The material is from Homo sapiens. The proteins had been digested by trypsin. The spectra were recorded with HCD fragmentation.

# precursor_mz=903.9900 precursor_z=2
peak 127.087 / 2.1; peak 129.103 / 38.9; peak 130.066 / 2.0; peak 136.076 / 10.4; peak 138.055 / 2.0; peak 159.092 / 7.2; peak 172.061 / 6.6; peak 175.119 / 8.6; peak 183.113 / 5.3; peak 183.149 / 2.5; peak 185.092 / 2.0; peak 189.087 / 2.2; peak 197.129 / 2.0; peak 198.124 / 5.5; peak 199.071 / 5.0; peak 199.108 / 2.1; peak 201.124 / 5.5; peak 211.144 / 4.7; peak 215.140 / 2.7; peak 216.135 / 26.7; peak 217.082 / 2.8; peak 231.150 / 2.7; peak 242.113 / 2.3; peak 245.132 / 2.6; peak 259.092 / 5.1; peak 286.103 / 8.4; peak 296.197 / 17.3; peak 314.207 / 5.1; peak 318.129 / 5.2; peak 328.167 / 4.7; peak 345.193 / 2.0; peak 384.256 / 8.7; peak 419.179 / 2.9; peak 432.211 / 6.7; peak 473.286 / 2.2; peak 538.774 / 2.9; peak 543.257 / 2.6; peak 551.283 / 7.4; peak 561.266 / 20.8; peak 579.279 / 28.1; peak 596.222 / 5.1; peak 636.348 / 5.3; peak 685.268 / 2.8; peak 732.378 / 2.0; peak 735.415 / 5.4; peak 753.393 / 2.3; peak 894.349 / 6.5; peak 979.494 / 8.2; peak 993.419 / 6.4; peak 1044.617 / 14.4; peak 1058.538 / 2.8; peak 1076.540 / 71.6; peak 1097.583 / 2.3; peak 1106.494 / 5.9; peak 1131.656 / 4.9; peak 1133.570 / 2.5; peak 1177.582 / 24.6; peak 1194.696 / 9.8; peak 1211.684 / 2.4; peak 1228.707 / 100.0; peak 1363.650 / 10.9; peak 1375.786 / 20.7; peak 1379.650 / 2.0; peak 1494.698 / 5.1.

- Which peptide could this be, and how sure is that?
  DTSKFPSPLVVYANIR
How sure: 99%
Not ruled out: none in contention

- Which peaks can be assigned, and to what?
  175.12 y1+, 473.29 y4+, 636.35 y5+, 735.42 y6+, 1044.62 y9+, 1131.66 y10+, 1228.71 y11+, 1375.79 y12+, 217.08 b2+, 432.21 b4+, 579.28 b5+, 1211.68 y11-NH3+, 199.07 b2-H2O+, 286.10 b3-H2O+, 561.27 b5-H2O+, 189.09 a2+, 551.28 a5+, 183.15 internal PL-CO, 185.09 internal PS, 198.12 internal SK-H2O, 211.14 internal PL, 216.14 internal SK, 136.08 imm. Y

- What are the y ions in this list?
  y1, y4, y5, y6, y9, y10, y11 and y12.

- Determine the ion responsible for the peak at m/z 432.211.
  The ion b4+ accounts for m/z 432.211: the first 4 residues (DTSK), charge 1+.

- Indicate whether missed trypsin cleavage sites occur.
  After K4; 1 in total.